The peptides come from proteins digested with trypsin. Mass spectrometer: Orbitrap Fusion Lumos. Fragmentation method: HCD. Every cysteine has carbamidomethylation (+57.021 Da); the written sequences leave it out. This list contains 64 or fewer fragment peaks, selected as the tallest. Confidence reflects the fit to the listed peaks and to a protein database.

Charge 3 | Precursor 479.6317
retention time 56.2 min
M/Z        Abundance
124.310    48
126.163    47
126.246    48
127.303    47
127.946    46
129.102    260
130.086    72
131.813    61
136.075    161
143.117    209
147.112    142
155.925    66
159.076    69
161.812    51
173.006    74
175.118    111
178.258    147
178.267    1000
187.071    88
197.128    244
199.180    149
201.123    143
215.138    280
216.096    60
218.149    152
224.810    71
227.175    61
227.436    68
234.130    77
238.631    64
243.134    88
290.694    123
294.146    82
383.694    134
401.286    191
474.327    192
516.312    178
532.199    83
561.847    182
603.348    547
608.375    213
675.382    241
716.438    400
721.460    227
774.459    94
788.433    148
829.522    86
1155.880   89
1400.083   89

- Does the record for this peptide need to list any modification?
  No, none to report.

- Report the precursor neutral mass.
  1435.873 Da [(m/z − 1.00728) × 3].

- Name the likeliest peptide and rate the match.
  VSKPPVIISDLIR (prob. 99%)

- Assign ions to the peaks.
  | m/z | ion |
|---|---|
| 175.118 | y1 +R |
| 401.286 | y3 +LI |
| 516.312 | y4 +D |
| 603.348 | y5 +S |
| 716.438 | y6 +I |
| 829.522 | y7 +I |
| 561.847 | y10++ +PPV |
| 608.375 | b6 |
| 721.460 | b7 +I |

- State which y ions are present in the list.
  y1, y3, y4, y5, y6, y7 and y10.

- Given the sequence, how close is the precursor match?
  m/z calculated: 479.6327. Resulting error: -2.1 ppm.